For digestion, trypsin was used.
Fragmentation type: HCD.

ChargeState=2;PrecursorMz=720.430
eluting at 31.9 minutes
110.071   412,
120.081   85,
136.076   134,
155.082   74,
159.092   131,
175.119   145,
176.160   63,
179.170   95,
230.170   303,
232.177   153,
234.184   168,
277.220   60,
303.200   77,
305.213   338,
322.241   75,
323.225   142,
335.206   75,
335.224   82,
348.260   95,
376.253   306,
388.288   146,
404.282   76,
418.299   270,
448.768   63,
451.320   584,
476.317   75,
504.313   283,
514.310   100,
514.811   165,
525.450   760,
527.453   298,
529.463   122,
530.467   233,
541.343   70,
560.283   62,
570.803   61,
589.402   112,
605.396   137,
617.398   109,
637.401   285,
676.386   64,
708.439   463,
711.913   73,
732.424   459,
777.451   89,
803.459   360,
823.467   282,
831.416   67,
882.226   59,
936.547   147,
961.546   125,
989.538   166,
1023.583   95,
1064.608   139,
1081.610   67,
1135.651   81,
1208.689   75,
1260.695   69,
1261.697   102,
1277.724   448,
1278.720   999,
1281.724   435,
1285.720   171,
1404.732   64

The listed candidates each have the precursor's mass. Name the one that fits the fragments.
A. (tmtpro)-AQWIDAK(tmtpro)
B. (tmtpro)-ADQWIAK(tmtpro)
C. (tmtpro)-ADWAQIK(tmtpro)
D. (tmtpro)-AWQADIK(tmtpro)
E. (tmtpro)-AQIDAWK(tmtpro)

It is E, (tmtpro)-AQIDAWK(tmtpro).

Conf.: 0.99
Marked peaks:
451.320	y1 +K(tmtpro)
637.401	y2 +W
708.439	y3 +A
823.467	y4 +D
936.547	y5 +I
1064.608	y6 +Q
376.253	b1 +(tmtpro)-A
504.313	b2 +Q
617.398	b3 +I
732.424	b4 +D
803.459	b5 +A
989.538	b6 +W
348.260	a1
476.317	a2
589.402	a3
961.546	a6
711.913	precursor-NH3^2+
159.092	Imm-W
305.213	tag ion